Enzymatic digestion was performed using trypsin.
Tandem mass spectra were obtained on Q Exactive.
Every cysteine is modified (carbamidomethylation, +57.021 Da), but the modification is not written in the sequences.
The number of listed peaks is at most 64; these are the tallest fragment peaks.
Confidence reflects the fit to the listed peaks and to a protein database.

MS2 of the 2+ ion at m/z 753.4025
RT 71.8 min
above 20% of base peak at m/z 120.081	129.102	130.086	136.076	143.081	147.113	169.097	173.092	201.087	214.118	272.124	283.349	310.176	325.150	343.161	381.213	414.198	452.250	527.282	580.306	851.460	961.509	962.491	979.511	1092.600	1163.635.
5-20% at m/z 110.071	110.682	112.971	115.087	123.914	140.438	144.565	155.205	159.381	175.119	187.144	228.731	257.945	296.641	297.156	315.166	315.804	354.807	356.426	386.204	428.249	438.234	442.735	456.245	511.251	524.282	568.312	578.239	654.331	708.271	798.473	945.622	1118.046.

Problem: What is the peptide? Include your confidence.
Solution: {"AAAEALQGTIQAAYK": "near certain"}

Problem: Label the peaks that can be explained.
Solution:
272.124 int AAE
851.460 y8
201.087 int AE
214.118 b3
343.161 b4
1092.600 y10
962.491 y9-NH3
979.511 y9
143.081 b2
147.113 y1
136.076 imm(Y)
414.198 b5
452.250 y4
310.176 y2
527.282 b6
325.150 b4-H2O
580.306 y5
130.086 y1-NH3
173.092 int AE-CO
381.213 y3
1163.635 y11
961.509 y9-H2O
129.102 y1-H2O
315.166 a4
386.204 a5
115.087 a2

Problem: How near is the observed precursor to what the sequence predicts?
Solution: The calculated m/z comes out at 753.4016, for an error of +1.3 ppm.

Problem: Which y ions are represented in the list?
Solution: y1, y2, y3, y4, y5, y8, y9, y10 and y11.

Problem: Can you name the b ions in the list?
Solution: b2, b3, b4, b5 and b6.

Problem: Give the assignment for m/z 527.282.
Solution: The peak at m/z 527.282 is b6: the first 6 residues (AAAEAL), charge 1+.